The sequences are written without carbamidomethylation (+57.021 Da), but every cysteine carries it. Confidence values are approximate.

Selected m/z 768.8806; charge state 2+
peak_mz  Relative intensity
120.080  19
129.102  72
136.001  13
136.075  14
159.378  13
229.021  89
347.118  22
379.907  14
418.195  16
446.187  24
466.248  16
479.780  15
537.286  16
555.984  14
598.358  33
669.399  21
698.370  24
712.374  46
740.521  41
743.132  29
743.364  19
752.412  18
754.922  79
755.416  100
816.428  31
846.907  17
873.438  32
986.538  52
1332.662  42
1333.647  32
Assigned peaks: 446.19 = y5-H2O | 537.29 = b11^2+ | 598.36 = b6 | 669.40 = b7 | 816.43 = b8 | 873.44 = b9 | 986.54 = b10 | 1332.66 = b14
Putative peptide: KADIGIAM[+15.9949]GISGSDVS - 90%
Chemical formula: C63H109N17O25S | Calculated monoisotopic mass: 1535.7501 Da | Error: -2.3 ppm | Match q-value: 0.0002 | Order not fixed by the main ion series: K1-I6, G12-D14, V15-S16

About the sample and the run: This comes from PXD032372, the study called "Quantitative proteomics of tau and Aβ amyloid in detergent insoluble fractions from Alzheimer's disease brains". The sample analysed here came from Homo sapiens. Experimental condition: material: frontal cortex; clinical group: Alzheimer's disease. The enzyme used for digestion was Lys-N. The peptide ions were fragmented by HCD; the mass spectrometer was Orbitrap Eclipse.